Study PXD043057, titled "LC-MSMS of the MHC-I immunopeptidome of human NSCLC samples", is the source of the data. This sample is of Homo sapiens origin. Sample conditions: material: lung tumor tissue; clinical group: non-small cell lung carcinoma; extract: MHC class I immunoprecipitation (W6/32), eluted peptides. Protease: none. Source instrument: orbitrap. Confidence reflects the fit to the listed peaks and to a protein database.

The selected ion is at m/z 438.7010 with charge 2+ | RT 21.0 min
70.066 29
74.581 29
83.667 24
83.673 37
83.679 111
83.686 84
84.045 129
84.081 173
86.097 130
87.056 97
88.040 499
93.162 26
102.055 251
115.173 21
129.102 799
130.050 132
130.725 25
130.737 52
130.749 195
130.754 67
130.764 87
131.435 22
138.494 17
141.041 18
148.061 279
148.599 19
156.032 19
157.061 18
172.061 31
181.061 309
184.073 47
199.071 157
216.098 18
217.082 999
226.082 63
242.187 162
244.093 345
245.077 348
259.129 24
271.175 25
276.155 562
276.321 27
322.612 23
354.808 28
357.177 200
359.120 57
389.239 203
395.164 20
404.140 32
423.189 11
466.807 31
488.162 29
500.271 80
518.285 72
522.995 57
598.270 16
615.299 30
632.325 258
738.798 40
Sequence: DENELKE (prob. 85%)
Molecular formula: C35H57N9O17
Monoisotopic mass: 875.3872 Da
Mass error: +0.2 ppm
Explained intensity: 67%
Bond coverage: 5 of 6
Ions assigned:
- immonium E-H2O, 84.045
- immonium K-NH3, 84.081
- immonium L/I, 86.097
- immonium N, 87.056
- a1, 88.040
- immonium E, 102.055
- y1-H2O, 130.050
- y1, 148.061
- int(EN-CO), 216.098
- a2, 217.082
- int(EN-H2O), 226.082
- int(LK), 242.187
- int(EN), 244.093
- b2, 245.077
- y2-NH3, 259.129
- y2, 276.155
- int(NEL), 357.177
- b3, 359.120
- y3, 389.239
- b4, 488.162
- y4-H2O, 500.271
- y4, 518.285
- y5-NH3, 615.299
- y5, 632.325